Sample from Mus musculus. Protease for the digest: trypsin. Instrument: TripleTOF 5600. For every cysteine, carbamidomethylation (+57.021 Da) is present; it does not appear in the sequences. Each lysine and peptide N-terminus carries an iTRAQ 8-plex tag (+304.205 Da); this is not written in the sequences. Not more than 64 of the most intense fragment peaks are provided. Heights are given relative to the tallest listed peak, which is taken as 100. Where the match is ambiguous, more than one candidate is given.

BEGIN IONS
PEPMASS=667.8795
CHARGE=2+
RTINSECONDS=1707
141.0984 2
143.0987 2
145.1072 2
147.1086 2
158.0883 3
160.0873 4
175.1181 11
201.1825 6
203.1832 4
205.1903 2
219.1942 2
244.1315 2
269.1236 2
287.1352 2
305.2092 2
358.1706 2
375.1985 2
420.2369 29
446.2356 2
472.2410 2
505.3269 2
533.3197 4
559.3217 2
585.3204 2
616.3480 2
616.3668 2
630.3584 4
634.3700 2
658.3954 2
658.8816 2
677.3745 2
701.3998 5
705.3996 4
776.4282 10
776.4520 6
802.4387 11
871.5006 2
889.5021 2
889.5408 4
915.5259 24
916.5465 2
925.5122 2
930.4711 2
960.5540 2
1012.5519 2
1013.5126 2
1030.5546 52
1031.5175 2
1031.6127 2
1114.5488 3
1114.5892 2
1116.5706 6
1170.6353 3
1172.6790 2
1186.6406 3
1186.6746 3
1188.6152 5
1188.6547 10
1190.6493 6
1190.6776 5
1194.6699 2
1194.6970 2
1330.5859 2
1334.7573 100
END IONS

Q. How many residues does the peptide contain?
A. Length: 10 residues.

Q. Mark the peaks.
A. 175.1181 [y1], 244.1315 [int. TAA], 287.1352 [y2-NH3], 358.1706 [y3-NH3], 375.1985 [y3], 420.2369 [b1], 446.2356 [y4], 505.3269 [a2], 533.3197 [b2], 559.3217 [y5], 616.3668 [b3-H2O], 630.3584 [y6], 634.3700 [b3], 658.8816 [precursor-H2O 2+], 701.3998 [y7], 705.3996 [b4], 776.4520 [b5], 802.4387 [y8], 889.5408 [b6], 915.5259 [y9], 960.5540 [b7], 1031.6127 [b8], 1334.7573 [precursor]

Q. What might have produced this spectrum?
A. DITAALAAER
Assignment confidence: near certain

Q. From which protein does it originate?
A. Dynamin-1 (Dnm1, P39053), residues 247 to 256.

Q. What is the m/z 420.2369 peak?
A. The peak at m/z 420.2369 is assigned to b1, which represents the first residue (D), charge 1+.

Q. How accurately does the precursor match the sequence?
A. Calculated m/z 667.8827 implies an error of -4.8 ppm.

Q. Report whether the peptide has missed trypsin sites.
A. No.